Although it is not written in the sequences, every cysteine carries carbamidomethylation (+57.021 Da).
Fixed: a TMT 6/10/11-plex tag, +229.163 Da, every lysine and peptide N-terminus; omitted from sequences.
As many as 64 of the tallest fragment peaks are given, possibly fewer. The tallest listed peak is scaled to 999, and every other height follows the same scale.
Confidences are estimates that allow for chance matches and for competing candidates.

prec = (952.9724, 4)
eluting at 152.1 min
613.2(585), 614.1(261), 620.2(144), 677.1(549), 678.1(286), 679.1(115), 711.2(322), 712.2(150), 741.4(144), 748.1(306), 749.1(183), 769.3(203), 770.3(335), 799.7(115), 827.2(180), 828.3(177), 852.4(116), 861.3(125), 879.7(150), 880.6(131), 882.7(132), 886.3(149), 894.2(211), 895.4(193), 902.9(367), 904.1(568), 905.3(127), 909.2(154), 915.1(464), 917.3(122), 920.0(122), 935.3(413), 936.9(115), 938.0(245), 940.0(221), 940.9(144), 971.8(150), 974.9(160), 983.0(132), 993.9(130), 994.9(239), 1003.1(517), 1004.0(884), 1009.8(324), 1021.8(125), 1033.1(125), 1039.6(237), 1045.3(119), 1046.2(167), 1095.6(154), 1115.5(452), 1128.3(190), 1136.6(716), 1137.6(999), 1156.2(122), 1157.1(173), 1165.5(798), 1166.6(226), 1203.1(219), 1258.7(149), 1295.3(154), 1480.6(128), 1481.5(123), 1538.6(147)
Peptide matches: {"SQS(ph)VPASTGLGWGPGLGTPLQEGSVSSTLAGTQDTR": 0.30, "S(ph)QSVPASTGLGWGPGLGTPLQEGSVSSTLAGTQDTR": 0.20, "SQSVPAS(ph)TGLGWGPGLGTPLQEGSVSSTLAGTQDTR": 0.15, "SQSVPAST(ph)GLGWGPGLGTPLQEGSVSSTLAGTQDTR": 0.15}
Same sequence; the site is what is uncertain.
Precursor neutral mass: 3807.860 Da
Peak assignments under the best match: b4-H3PO4 613.2, b4-H3PO4 13C 614.1, y5 620.2, y6 677.1, y6 13C 678.1, b4 711.2, b4 13C 712.2, y7 748.1, y7 13C 749.1, y8 861.3, y20++ 1003.1, y23++ or y11 1136.6, y24++ 1165.5, b12 1480.6, b12 13C 1481.5

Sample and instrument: Origin (species): Mus musculus. Sample details: strain: Collaborative Cross strains (mixed in multiplex); material: liver; treatment: fasted 6 hours; extract: Fe-NTA phosphopeptide enrichment; multiplexed samples: male and female mice of 58 Collaborative Cross strains plus pooled reference. Protein digestion was performed with trypsin. Fragmentation technique: CID. Low-resolution MS/MS; allow 0.5 m/z on fragment masses.